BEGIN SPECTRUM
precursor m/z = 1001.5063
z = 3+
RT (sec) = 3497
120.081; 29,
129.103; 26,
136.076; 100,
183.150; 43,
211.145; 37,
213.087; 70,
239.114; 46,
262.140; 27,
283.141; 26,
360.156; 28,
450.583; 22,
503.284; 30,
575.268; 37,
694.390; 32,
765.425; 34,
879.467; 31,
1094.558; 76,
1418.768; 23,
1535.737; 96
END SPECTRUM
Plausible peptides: {"THTLQLANTNPLYPDFSTSANNVQIDK": "90%"}
Modified residues: none
Formula: C131H204N36O45
Precursor error: +6.3 ppm
Backbone bonds with an ion: 8 of 26
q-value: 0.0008
From protein: N-acetylgalactosamine kinase (GALK2, A0A3Q2HLA0)
Protein positions: 258-284
Protein's organism: Equus caballus
Marked peaks: y(2)+ at 262.140 | y(4)+ at 503.284 | y(14)+ at 1535.737 | b(2)+ at 239.114 | b(6)+ at 694.390 | b(7)+ at 765.425 | b(8)+ at 879.467 | b(10)+ at 1094.558 | y(1)-H2O+ at 129.103 | int PL-CO at 183.150 | int PL at 211.145 | int PD at 213.087 | int PDF at 360.156 | Imm-F at 120.081 | Imm-Y at 136.076

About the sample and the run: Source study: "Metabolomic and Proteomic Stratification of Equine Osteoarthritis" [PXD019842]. Taxonomy: Equus caballus. Conditions of this sample: material: synovial fluid; extract: ProteoMiner depleted. The sample was digested using trypsin. Instrument of acquisition: Q Exactive.